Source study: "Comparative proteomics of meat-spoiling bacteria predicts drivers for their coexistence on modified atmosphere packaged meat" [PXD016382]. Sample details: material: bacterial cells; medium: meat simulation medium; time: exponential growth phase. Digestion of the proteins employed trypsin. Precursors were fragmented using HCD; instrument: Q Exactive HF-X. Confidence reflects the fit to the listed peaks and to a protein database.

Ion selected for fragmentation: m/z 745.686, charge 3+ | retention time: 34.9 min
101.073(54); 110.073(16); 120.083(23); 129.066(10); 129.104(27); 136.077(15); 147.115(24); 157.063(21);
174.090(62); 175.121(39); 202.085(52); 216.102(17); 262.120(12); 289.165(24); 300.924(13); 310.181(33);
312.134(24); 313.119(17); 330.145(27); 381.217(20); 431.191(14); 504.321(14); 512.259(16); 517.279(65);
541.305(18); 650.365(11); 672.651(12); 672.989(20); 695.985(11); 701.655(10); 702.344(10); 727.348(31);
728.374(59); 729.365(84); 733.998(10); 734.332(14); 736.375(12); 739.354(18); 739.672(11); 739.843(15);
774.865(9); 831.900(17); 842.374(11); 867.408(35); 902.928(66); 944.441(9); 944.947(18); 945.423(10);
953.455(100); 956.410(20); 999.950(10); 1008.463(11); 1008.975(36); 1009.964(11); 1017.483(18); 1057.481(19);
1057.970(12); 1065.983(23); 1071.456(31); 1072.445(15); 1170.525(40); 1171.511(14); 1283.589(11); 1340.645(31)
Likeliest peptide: NSQTAANAHGIVDNDSQMAYK [99%]
Intensity explained: 60%
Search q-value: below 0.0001
Residues whose order the peaks leave open: N1-S2, S16-Q17
Peak assignments:
101.073(54) "immonium Q"; 110.073(16) "immonium H"; 120.083(23) "n/a"; 129.066(10) "n/a"; 129.104(27) "y(1)-H2O"; 136.077(15) "immonium Y"; 147.115(24) "y(1)"; 157.063(21) "n/a";
174.090(62) "a(2)"; 175.121(39) "n/a"; 202.085(52) "b(2)"; 216.102(17) "internal SQ"; 262.120(12) "n/a"; 289.165(24) "n/a"; 300.924(13) "n/a"; 310.181(33) "y(2)";
312.134(24) "b(3)-H2O"; 313.119(17) "b(3)-NH3"; 330.145(27) "b(3)"; 381.217(20) "y(3)"; 431.191(14) "b(4)"; 504.321(14) "n/a"; 512.259(16) "y(4)"; 517.279(65) "n/a";
541.305(18) "n/a"; 650.365(11) "n/a"; 672.651(12) "n/a"; 672.989(20) "n/a"; 695.985(11) "n/a"; 701.655(10) "n/a"; 702.344(10) "n/a"; 727.348(31) "y(6)";
728.374(59) "n/a"; 729.365(84) "n/a"; 733.998(10) "n/a"; 734.332(14) "n/a"; 736.375(12) "n/a"; 739.354(18) "y(13) 2+"; 739.672(11) "precursor-H2O 3+"; 739.843(15) "n/a";
774.865(9) "y(14) 2+"; 831.900(17) "y(15) 2+"; 842.374(11) "y(7)"; 867.408(35) "y(16) 2+"; 902.928(66) "y(17) 2+"; 944.441(9) "y(18)-H2O 2+"; 944.947(18) "y(18)-NH3 2+"; 945.423(10) "n/a";
953.455(100) "y(18) 2+"; 956.410(20) "y(8)"; 999.950(10) "n/a"; 1008.463(11) "y(19)-H2O 2+"; 1008.975(36) "y(19)-NH3 2+"; 1009.964(11) "n/a"; 1017.483(18) "y(19) 2+"; 1057.481(19) "n/a";
1057.970(12) "n/a"; 1065.983(23) "n/a"; 1071.456(31) "y(9)"; 1072.445(15) "n/a"; 1170.525(40) "y(10)"; 1171.511(14) "n/a"; 1283.589(11) "y(11)"; 1340.645(31) "y(12)"